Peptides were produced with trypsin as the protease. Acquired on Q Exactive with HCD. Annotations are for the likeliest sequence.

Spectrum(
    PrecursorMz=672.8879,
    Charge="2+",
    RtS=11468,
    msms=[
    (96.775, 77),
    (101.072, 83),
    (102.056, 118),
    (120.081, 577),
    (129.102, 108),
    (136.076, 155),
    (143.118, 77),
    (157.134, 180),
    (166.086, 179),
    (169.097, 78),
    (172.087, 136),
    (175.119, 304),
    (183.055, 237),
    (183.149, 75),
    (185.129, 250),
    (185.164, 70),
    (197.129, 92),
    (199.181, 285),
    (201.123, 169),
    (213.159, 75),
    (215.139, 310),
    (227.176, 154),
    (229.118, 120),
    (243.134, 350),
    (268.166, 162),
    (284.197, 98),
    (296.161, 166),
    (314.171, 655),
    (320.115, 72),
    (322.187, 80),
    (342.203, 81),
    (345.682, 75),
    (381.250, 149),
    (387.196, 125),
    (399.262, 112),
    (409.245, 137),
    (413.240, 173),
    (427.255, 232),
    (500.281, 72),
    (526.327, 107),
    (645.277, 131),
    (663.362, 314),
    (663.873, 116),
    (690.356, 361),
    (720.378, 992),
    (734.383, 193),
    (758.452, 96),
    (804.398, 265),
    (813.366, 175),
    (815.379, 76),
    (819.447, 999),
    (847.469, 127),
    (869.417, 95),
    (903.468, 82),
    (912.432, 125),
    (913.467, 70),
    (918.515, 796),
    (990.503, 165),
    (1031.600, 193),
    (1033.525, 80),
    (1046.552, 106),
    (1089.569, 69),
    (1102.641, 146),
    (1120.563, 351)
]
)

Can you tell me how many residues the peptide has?
Residues: 13.

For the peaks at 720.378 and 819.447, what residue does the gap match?
The difference is 99.069, which corresponds to valine (V), residue mass 99.068.

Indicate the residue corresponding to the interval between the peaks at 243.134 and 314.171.
The distance between the peaks is 71.037, which fits the residue mass of alanine (A), 71.037.

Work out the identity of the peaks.
- 175.12: y(1)
- 322.19: y(2)
- 663.36: y(6)
- 720.38: y(7)
- 819.45: y(8)
- 918.52: y(9)
- 1031.60: y(10)
- 1102.64: y(11)
- 243.13: b(2)
- 314.17: b(3)
- 427.26: b(4)
- 526.33: b(5)
- 296.16: b(3)-H2O
- 409.25: b(4)-H2O
- 102.06: a(1)
- 215.14: a(2)
- 399.26: a(4)
- 157.13: internal-LA-CO
- 185.13: internal-LA
- 185.16: internal-IV-CO
- 213.16: internal-IV
- 284.20: internal-AIV
- 120.08: Imm-F

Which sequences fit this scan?
ELAIVVGGGNIFR
Estimated probability: 0.99
Other contenders: none

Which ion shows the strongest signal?
The annotation at m/z 819.447 is y(8), which stands for the last 8 residues (VGGGNIFR), charge 1+.

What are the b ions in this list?
b2, b3, b4 and b5.

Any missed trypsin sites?
No missed sites.

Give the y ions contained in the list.
y1, y2, y6, y7, y8, y9, y10 and y11.